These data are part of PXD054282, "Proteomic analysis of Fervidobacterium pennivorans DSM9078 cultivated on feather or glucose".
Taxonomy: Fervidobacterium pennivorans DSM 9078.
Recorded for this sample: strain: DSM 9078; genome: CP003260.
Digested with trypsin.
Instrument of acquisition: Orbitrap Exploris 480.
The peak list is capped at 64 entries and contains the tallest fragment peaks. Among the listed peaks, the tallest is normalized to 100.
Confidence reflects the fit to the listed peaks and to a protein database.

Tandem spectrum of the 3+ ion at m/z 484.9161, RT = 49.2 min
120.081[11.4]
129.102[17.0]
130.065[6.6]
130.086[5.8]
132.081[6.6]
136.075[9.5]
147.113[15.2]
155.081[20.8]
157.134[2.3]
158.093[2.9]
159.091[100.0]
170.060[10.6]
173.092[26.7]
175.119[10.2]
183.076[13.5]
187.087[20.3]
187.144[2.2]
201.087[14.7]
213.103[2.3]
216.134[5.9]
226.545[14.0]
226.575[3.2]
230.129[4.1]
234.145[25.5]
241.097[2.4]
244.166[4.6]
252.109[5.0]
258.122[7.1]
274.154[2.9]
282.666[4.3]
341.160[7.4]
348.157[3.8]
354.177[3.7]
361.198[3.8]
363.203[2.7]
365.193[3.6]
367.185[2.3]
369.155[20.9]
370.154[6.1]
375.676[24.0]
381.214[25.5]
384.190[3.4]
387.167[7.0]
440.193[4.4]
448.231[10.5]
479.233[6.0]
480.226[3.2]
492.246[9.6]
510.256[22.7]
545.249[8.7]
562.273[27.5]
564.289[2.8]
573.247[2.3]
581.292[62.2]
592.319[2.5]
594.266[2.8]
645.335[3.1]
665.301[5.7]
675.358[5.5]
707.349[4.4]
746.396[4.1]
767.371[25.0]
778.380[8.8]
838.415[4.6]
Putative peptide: INHNIN[+0.9840]ALNSWR
Assignment confidence: very likely
Elemental formula: C63H97N21O19 | Calculated monoisotopic mass: 1451.7270 Da | Precursor error: -0.3 ppm | Share of listed intensity explained: 28% | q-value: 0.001 | Source protein: Flagellin (Ferpe_1849, H9UEF6) | Position in protein: 3-14 | Species: Fervidobacterium pennivorans | Observed mass: 1451.726 Da
Interpreted peaks: 159.091 -> imm W, 562.273 -> y4+, 448.231 -> y3+, 175.119 -> y1+, 778.380 -> b7+, 545.249 -> y4-NH3+, 479.233 -> b4+, 675.358 -> y5+, 707.349 -> b6+, 746.396 -> y6+, 361.198 -> y2+, 354.177 -> b6++, 365.193 -> b3+, 158.093 -> y1-NH3+, 592.319 -> b5+